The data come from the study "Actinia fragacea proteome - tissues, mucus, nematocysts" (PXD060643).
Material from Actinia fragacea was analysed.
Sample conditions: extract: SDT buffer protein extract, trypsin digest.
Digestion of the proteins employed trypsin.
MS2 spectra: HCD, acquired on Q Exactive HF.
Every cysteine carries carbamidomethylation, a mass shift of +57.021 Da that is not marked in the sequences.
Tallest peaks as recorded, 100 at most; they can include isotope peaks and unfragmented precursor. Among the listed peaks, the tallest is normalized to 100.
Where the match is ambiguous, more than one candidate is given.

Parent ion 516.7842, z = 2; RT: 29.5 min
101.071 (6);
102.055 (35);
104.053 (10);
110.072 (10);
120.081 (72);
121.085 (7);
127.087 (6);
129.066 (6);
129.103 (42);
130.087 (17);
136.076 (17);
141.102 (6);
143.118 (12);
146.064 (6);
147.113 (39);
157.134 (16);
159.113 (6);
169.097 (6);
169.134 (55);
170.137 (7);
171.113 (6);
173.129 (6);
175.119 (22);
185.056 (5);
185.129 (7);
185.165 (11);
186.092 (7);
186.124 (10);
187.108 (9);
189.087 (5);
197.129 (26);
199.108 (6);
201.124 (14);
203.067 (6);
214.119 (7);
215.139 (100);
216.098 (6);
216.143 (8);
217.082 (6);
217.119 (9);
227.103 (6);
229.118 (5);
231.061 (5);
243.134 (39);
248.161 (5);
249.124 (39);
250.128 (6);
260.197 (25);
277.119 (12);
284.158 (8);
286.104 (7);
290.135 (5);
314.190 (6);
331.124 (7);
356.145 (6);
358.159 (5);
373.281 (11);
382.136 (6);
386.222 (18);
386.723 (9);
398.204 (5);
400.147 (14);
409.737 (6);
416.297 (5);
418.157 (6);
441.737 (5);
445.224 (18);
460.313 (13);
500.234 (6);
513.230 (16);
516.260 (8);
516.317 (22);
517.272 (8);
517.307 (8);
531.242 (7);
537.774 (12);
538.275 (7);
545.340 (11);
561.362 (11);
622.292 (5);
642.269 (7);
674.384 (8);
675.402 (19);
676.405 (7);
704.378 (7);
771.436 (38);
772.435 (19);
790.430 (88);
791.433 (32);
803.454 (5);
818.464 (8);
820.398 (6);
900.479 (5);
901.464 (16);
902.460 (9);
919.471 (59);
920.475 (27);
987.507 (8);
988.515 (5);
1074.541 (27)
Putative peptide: LEDNTSLLK
Confidence: 99%
Modified residues: none
Elemental formula: C44H77N11O17
Theoretical neutral mass: 1031.5499 Da
Error: +3.8 ppm
Share of listed intensity explained: 42%
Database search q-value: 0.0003
Termini: one end was not made by the enzyme
Fragment matches:
imm E: 102.055
y(1)-H2O: 129.103
y(1)-NH3: 130.087
y(1): 147.113
a(2): 215.139
a(2) iso1: 216.143
b(2): 243.134
y(2): 260.197
int(DNT): 331.124
b(3): 358.159
y(3): 373.281
int(DNTS): 418.157
y(4): 460.313
y(5): 561.362
b(6)-H2O: 642.269
y(6): 675.402
y(6) iso1: 676.405
y(7): 790.430
y(7) iso1: 791.433
y(8)-H2O: 901.464
y(8)-H2O iso1: 902.460
y(8): 919.471
y(8) iso1: 920.475